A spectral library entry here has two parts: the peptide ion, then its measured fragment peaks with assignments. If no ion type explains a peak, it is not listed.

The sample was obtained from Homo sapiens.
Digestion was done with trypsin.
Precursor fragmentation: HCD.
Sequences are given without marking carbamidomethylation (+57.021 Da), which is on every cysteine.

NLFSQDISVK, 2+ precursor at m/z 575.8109
101.0713 (17) "Q immonium"
120.0811 (244) "F immonium"
129.1023 (23) "y1-H2O"
147.1131 (19) "y1"
183.1128 (89) "internal IS-H2O"
200.1395 (999) "a2"
201.1233 (18) "internal IS"
228.1343 (265) "b2"
229.1540 (19) "y2-NH3"
331.1236 (19) "internal SQD"
333.2130 (134) "y3"
375.2024 (108) "b3"
446.2968 (70) "y4"
478.1925 (21) "internal FSQD"
561.3239 (54) "y5"
689.3827 (29) "y6"
776.4147 (464) "y7"
905.4754 (15) "y8-H2O"
923.4836 (847) "y8"
Estimated confidence: confident

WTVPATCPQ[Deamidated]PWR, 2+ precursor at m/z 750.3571
159.0910 (98) "W immonium"
175.1185 (62) "y1"
260.1374 (64) "a2"
270.1223 (730) "b2-H2O"
288.1345 (62) "b2"
369.1905 (220) "b3-H2O"
458.2512 (108) "y3"
557.2601 (107) "y9++"
844.3710 (88) "y6"
945.4256 (74) "y7"
1113.5134 (999) "y9"
1212.5717 (68) "y10"
Estimated confidence: confident

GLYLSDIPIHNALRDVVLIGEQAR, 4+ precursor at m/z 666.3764
101.0714 (78) "Q immonium"
102.0554 (59) "E immonium"
110.0715 (201) "H immonium"
136.0757 (999) "Y immonium"
143.1179 (342) "a2"
157.1337 (68) "internal AL-CO"
171.1127 (137) "b2"
173.1284 (85) "internal LS-CO"
175.1189 (112) "y1"
183.1134 (41) "internal LS-H2O"
183.1490 (158) "internal IP-CO"
185.1279 (77) "internal AL"
185.1648 (55) "internal VL-CO"
201.1236 (134) "internal LS"
203.0666 (41) "internal SD"
211.1443 (74) "internal IP"
213.1590 (38) "internal VL"
227.1751 (54) "internal LI"
229.1170 (41) "internal DI"
249.1595 (247) "internal LY-CO"
251.1489 (36) "internal IH"
277.1545 (87) "internal LY"
298.1406 (83) "internal LSD-H2O"
300.1546 (46) "internal IGE"
316.1500 (165) "internal LSD"
334.1761 (130) "b3"
374.2129 (50) "y3"
479.2131 (41) "internal YLSD"
560.2781 (230) "y5"
564.3173 (69) "y15+++"
628.3561 (36) "y11++"
634.3618 (85) "y17+++"
673.3627 (122) "y6"
777.4421 (150) "y14++"
786.4479 (117) "y7"
845.9711 (192) "y15++"
885.5197 (53) "y8"
902.5122 (107) "y16++"
942.5336 (55) "y17-NH3++"
951.0398 (715) "y17++"
984.5920 (43) "y9"
1007.5856 (67) "y18++"
1065.0956 (36) "y19++"
1099.6191 (32) "y10"
1108.6082 (98) "y20++"
Estimated confidence: confident

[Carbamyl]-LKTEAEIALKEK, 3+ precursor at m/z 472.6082
102.0555 (177) "E immonium"
129.1024 (999) "a1"
130.0866 (87) "y1-NH3"
147.1129 (100) "y1"
157.0968 (34) "b1"
258.1433 (78) "b4++"
268.1648 (16) "b2-NH3"
276.1562 (76) "y2"
284.1241 (15) "internal TEA-H2O"
285.1915 (20) "b2"
294.6869 (33) "y5++"
298.2106 (15) "internal IAL"
302.1317 (20) "internal TEA"
313.2215 (37) "internal ALK"
314.1711 (18) "internal AEI"
359.1941 (33) "internal KTE"
371.2287 (14) "internal LKE"
386.2369 (34) "b3"
404.2507 (106) "y3"
430.2272 (21) "internal KTEA"
431.1745 (19) "internal TEAE"
442.2646 (54) "y8-H2O++"
515.2792 (13) "b4"
517.3352 (127) "y4"
557.3120 (13) "y10-H2O++"
566.3129 (32) "y10++"
586.3154 (21) "b5"
588.3720 (261) "y5"
701.4542 (95) "y6"
715.3541 (34) "b6"
830.4937 (17) "y7"
Estimated confidence: confident